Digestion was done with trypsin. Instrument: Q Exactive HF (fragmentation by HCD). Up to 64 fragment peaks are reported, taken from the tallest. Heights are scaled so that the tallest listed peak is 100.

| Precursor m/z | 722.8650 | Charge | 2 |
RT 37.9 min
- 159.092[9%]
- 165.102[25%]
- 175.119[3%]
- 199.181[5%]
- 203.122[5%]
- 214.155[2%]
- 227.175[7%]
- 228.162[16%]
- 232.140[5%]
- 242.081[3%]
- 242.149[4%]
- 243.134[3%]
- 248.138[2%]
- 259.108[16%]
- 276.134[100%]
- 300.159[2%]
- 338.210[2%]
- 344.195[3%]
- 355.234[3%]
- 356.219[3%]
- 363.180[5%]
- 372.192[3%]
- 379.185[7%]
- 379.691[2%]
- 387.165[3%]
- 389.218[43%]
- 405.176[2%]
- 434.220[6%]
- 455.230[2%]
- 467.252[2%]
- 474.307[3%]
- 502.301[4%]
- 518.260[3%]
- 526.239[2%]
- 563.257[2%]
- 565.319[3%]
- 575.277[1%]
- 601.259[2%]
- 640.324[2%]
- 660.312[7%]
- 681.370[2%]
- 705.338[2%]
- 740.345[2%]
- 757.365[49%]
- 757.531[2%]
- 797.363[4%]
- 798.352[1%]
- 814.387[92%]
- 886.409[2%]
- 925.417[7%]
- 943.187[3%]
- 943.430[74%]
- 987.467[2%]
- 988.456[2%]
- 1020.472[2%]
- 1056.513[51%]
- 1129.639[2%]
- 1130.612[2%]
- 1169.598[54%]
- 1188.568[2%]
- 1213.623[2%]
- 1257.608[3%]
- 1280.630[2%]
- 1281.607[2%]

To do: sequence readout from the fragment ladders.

Neutral mass 1443.715 Da (precursor m/z 722.8650, 2+).

With water plus a proton (19.018) as the starting point, the y ladder from the C-terminus reads:
y1 175.119: +156.101 = R
y2 232.140: +57.021 = G
y3 363.180: +131.040 = M
y4 434.220: +71.040 = A
y5 563.257: +129.037 = E
y6 660.312: +97.055 = P
y7 757.365: +97.053 = P
y8 814.387: +57.022 = G
y9 943.430: +129.043 = E
y10 1056.513: +113.083 = L/I
y11 1169.598: +113.085 = L/I
From the final y ion to the whole peptide (MH+): 275.12 = a gap that could be F + Q, or K + M(+15.99)

b-ion ladder, read starting at the N-terminus, from a single proton (1.007):
b2 276.134: +275.127 = a gap that could be F + Q, or K + M(+15.99)
b3 389.218: +113.084 = L/I
b4 502.301: +113.083 = L/I

From these steps alone: <gap 275.127>LLEGPPEAMGR. Read L as L or I.

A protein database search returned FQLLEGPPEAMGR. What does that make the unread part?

FQ accounts for the 275.127 gap (calc. 275.127).
Calculated mass 1443.718 Da; observed 1443.715 Da.

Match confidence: confident, 99%
Ions assigned: y1 at 175.119, internal-LL-CO at 199.181, internal-QL-CO at 214.155, internal-LL at 227.175, y2 at 232.140, internal-QL at 242.149, internal-LE at 243.134, a2 at 248.138, b2-NH3 at 259.108, b2 at 276.134, internal-QLL at 355.234, internal-LLE at 356.219, y3 at 363.180, b3-NH3 at 372.192, y7++ at 379.185, b3 at 389.218, y4 at 434.220, a4 at 474.307, b4 at 502.301, y5 at 563.257, y12-H2O++ at 640.324, y6 at 660.312, y7-NH3 at 740.345, y7 at 757.365, y8-NH3 at 797.363, y8 at 814.387, y9-H2O at 925.417, y9 at 943.430, y10 at 1056.513, y11 at 1169.598, y12-NH3 at 1280.630